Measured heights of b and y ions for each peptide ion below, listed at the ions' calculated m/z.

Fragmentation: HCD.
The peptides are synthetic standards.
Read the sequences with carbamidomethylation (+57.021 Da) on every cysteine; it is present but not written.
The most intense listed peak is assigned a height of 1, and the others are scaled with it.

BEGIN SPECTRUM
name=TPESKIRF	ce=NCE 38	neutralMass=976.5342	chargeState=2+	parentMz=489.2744
199.108 / 0.440 = b2, 322.187 / 0.090 = y2, 325.703 / 0.040 = y5++, 328.150 / 0.030 = b3, 406.735 / 0.030 = b7++,
435.271 / 0.190 = y3, 438.751 / 0.490 = y7++, 563.366 / 0.150 = y4, 650.398 / 1.000 = y5, 779.441 / 0.920 = y6,
876.494 / 0.200 = y7
END SPECTRUM

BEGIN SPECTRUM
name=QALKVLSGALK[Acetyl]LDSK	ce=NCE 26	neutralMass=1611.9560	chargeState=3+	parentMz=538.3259
147.113 / 0.070 = y1, 200.103 / 0.060 = b2, 234.145 / 0.490 = y2, 313.187 / 0.030 = b3, 316.684 / 0.130 = y5++,
327.221 / 0.020 = b6++, 349.172 / 0.190 = y3, 373.226 / 0.380 = y6++, 408.745 / 0.120 = y7++, 434.766 / 0.060 = b9++,
437.256 / 0.050 = y8++, 462.256 / 0.560 = y4, 480.772 / 0.100 = y9++, 537.314 / 0.040 = y10++, 540.350 / 0.040 = b5,
576.361 / 0.040 = b11++, 632.361 / 1.000 = y5, 650.895 / 0.100 = y12++, 653.434 / 0.060 = b6, 707.437 / 0.290 = y13++,
740.466 / 0.030 = b7, 742.956 / 0.120 = y14++, 745.445 / 0.650 = y6, 797.488 / 0.030 = b8, 816.483 / 0.140 = y7,
868.525 / 0.110 = b9, 873.504 / 0.290 = y8, 960.536 / 0.340 = y9, 981.609 / 0.260 = b10, 1073.620 / 0.050 = y10,
1172.688 / 0.050 = y11
END SPECTRUM

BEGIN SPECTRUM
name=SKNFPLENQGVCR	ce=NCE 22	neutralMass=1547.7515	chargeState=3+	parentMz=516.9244
175.119 / 0.060 = y1, 216.134 / 0.110 = b2, 246.123 / 0.020 = y4++, 287.653 / 0.130 = b5++, 310.153 / 0.050 = y5++,
335.150 / 0.260 = y2, 344.195 / 0.130 = b6++, 367.174 / 0.190 = y6++, 408.716 / 0.180 = b7++, 431.695 / 0.060 = y7++,
434.218 / 0.130 = y3, 465.738 / 0.140 = b8++, 477.246 / 0.450 = b4, 488.237 / 0.040 = y8++, 491.239 / 1.000 = y4,
529.767 / 0.260 = b9++, 536.764 / 0.710 = y9++, 558.278 / 0.050 = b10++, 574.298 / 0.150 = b5, 610.298 / 0.050 = y10++,
619.298 / 0.230 = y5, 667.320 / 0.030 = y11++, 687.382 / 0.210 = b6, 733.341 / 0.320 = y6, 816.425 / 0.220 = b7,
862.384 / 0.130 = y7, 930.468 / 0.060 = b8
END SPECTRUM

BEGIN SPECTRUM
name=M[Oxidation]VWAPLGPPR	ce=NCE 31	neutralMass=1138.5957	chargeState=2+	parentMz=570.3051
175.119 / 0.070 = y1, 247.111 / 0.270 = b2, 272.172 / 0.020 = y2, 318.695 / 0.110 = y6++, 369.224 / 0.030 = y3,
426.246 / 0.130 = y4, 433.190 / 0.370 = b3, 504.228 / 0.160 = b4, 539.330 / 0.040 = y5, 636.383 / 0.970 = y6,
707.420 / 0.530 = y7, 893.499 / 1.000 = y8, 992.568 / 0.050 = y9
END SPECTRUM